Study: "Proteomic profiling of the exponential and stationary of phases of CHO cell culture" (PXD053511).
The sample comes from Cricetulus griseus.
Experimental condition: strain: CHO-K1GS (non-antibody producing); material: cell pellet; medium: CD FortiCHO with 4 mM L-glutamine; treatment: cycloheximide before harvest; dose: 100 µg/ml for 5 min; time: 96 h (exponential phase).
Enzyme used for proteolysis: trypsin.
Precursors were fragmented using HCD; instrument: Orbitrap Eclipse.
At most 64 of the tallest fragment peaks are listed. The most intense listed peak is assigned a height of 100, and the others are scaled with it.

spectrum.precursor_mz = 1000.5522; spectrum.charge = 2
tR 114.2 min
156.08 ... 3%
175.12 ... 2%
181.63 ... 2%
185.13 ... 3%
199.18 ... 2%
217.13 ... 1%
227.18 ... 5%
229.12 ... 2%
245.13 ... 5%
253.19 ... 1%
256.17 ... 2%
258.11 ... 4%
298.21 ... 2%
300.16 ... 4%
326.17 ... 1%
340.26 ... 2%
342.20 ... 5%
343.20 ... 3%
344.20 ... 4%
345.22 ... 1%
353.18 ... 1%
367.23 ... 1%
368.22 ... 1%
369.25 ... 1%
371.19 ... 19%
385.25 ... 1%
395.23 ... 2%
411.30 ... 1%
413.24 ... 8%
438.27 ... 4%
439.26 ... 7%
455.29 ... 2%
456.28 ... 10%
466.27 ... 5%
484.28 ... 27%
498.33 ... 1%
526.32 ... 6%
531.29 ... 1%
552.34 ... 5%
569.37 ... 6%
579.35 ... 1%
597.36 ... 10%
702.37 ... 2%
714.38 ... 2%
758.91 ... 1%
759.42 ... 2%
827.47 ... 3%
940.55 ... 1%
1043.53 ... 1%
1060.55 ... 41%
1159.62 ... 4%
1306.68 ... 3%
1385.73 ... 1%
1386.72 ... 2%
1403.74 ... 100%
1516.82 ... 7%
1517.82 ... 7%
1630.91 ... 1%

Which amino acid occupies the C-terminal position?
The residue is arginine (R).

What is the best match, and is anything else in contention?
- LAADLLPFVPSMTLGEVAR	almost certain

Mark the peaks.
175.12 y1, 185.13 b2, 199.18 int LL-CO, 217.13 int PF-CO, 227.18 int LL, 229.12 int DL, 245.13 int PF, 256.17 b3, 258.11 int AAD, 300.16 int ADL, 342.20 int DLL, 343.20 a4, 344.20 int PFV, 345.22 y3, 353.18 b4-H2O, 371.19 b4, 413.24 int ADLL, 439.26 int DLLP, 456.28 a5, 466.27 b5-H2O, 484.28 b5, 531.29 y5, 569.37 a6, 579.35 b6-H2O, 597.36 b6, 702.37 y13 2+, 758.91 y14 2+, 759.42 y14 2+ M+1, 940.55 b9, 1043.53 y10-NH3, 1060.55 y10, 1159.62 y11, 1306.68 y12, 1385.73 y13-H2O, 1386.72 y13-NH3, 1403.74 y13, 1516.82 y14, 1517.82 y14 M+1

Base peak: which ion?
m/z 1403.74 corresponds to y13, i.e. the last 13 residues (PFVPSMTLGEVAR), charge 1+.